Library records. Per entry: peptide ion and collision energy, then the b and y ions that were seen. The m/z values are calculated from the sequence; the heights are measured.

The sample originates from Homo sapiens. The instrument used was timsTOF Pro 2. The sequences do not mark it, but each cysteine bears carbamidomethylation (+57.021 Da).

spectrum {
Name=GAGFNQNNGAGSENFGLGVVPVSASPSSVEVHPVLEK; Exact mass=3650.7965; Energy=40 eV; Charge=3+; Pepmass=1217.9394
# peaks
660.862 999 y12^2+; 881.473 953 y17^2+; 389.239 627 y3; 689.300 500 b7; 722.420 465 y6; 1482.259 244 y30^2+;
821.488 128 y7
}

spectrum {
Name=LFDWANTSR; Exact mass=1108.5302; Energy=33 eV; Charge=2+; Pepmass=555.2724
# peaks
548.279 999 y5; 849.385 950 y7; 376.187 590 b3; 477.242 541 y4; 734.358 520 y6; 996.453 423 y8;
562.266 291 b4
}

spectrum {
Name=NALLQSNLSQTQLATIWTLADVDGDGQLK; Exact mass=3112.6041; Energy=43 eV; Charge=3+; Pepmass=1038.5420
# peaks
299.171 999 b3; 908.478 972 y17^2+; 732.352 837 y7; 854.473 797 b8; 617.325 661 y6; 1417.696 621 y13;
1017.485 526 y10; 946.448 364 y9; 1130.569 149 y11
}

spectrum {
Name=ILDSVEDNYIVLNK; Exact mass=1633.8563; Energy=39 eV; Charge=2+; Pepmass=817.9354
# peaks
528.303 999 b5; 374.240 872 y3; 978.525 861 y8; 342.202 765 b3; 657.345 712 b6; 1107.568 691 y9;
261.156 638 y2; 1162.563 627 b10; 586.392 563 y5; 749.456 521 y6; 863.499 404 y7; 1261.631 298 b11;
1206.636 287 y10; 1293.668 191 y11; 473.308 138 y4; 1408.695 96 y12
}

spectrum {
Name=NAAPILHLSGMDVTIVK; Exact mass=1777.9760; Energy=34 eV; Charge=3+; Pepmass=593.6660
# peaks
1062.586 999 y10; 246.181 988 y2; 761.937 922 y14^2+; 949.502 702 y9; 862.470 609 y8; 656.868 577 y12^2+;
467.261 450 b5; 580.345 417 b6; 600.326 401 y11^2+; 559.381 384 y5; 717.404 346 b7; 257.124 340 b3;
460.313 335 y4; 1199.645 307 y11; 660.342 302 b13^2+; 359.265 165 y3; 832.974 132 y16^2+; 805.449 126 y7;
1312.729 115 y12; 797.455 55 y15^2+; 674.408 49 y6
}

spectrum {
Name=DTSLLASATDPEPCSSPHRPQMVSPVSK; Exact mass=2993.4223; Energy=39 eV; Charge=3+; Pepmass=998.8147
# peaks
1011.963 999 b19^2+; 1289.623 937 y24^2+; 1010.491 916 y18^2+; 747.407 884 y7; 1068.004 843 y19^2+; 1118.528 780 y20^2+;
1197.562 770 y22^2+; 417.198 697 b4; 530.282 603 b5; 601.319 562 b6; 1154.047 562 y21^2+; 860.436 541 b9;
972.518 500 y9; 688.351 364 b7; 975.463 354 b10; 1233.081 281 y23^2+; 759.388 94 b8
}

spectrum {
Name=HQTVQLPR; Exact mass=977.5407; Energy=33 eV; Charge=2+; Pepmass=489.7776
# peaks
713.430 999 y6; 266.125 959 b2; 612.383 717 y5; 513.314 676 y4; 707.383 646 b6; 841.489 555 y7;
272.172 515 y2; 804.436 454 b7
}

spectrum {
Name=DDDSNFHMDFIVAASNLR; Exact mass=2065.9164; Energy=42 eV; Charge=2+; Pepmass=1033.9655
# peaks
433.120 999 b4; 631.352 598 y6; 694.231 590 b6; 990.573 535 y9; 843.505 511 y8; 962.331 370 b8;
1105.600 362 y10; 560.315 346 y5; 730.421 322 y7; 489.278 291 y4; 1236.641 260 y11; 1077.358 236 b9;
1337.510 165 b11; 1436.579 157 b12
}

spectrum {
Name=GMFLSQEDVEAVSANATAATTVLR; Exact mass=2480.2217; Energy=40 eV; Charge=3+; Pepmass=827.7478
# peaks
731.441 999 y7; 660.404 814 y6; 832.489 798 y8; 903.526 644 y9; 908.382 604 b8; 449.222 564 b4;
589.367 516 y5; 793.355 516 b7; 488.319 508 y4; 336.138 483 b3; 664.312 379 b6; 1017.569 379 y10;
509.288 362 y10^2+; 1207.530 338 b11; 1175.638 306 y12; 1136.493 290 b10; 1073.553 242 y21^2+; 1345.743 218 y14;
1306.598 193 b12; 1474.786 169 y15; 1088.606 81 y11
}

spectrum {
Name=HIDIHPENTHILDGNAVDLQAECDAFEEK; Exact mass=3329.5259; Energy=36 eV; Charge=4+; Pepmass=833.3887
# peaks
996.482 999 b18^2+; 449.684 837 y7^2+; 938.969 837 b17^2+; 1217.093 770 b22^2+; 1098.441 659 y9; 889.434 642 b16^2+;
853.916 536 b15^2+; 727.809 474 y12^2+; 738.330 474 y6; 1027.404 447 y8; 710.870 430 b12^2+; 276.155 407 y2;
478.733 407 b8^2+; 405.198 391 y3; 768.384 391 b13^2+; 898.361 385 y7; 1117.053 380 b20^2+; 1053.024 368 b19^2+;
514.206 363 y8^2+; 549.724 346 y9^2+; 670.295 346 y11^2+; 616.320 340 b5; 1454.610 329 y12; 1354.622 324 b24^2+;
597.786 318 b10^2+; 552.266 301 y4; 357.190 279 b6^2+; 1057.506 273 b9; 366.177 268 b3; 1339.583 251 y11;
796.894 246 b14^2+; 479.261 234 b4; 842.416 234 b7; 623.304 229 y5; 613.753 201 y10^2+; 1307.649 184 b11;
1194.565 173 b10; 1226.499 123 y10; 898.394 67 y16^2+; 251.150 61 b2
}

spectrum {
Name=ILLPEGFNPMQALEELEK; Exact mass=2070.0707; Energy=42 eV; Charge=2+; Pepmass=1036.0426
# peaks
340.259 999 b3; 760.409 703 y6; 1240.639 629 b11; 389.239 567 y3; 647.325 567 y5; 623.376 518 b6;
981.540 506 b9; 1505.730 506 y13; 884.488 444 b8; 1187.598 432 y10; 518.282 395 y4; 770.445 111 b7
}

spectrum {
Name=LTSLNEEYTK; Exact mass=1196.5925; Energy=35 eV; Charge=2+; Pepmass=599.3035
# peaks
248.160 999 y2; 983.468 762 y8; 540.266 587 y4; 896.436 570 y7; 669.309 377 y5; 1084.516 359 y9;
411.224 324 y3; 783.352 184 y6
}

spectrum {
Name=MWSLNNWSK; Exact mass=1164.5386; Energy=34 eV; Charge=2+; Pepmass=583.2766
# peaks
848.426 999 y7; 420.224 860 y3; 1019.440 805 b8; 518.243 777 b4; 534.267 647 y4; 405.159 592 b3;
648.310 574 y5; 761.394 444 y6; 1034.505 435 y8; 318.127 176 b2
}

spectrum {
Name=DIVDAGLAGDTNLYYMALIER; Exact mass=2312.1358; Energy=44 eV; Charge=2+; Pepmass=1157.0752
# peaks
514.251 999 b5; 530.330 987 y4; 1058.534 650 y8; 755.393 614 b8; 328.187 505 b3; 812.415 445 b9;
684.356 241 b7; 601.367 108 y5
}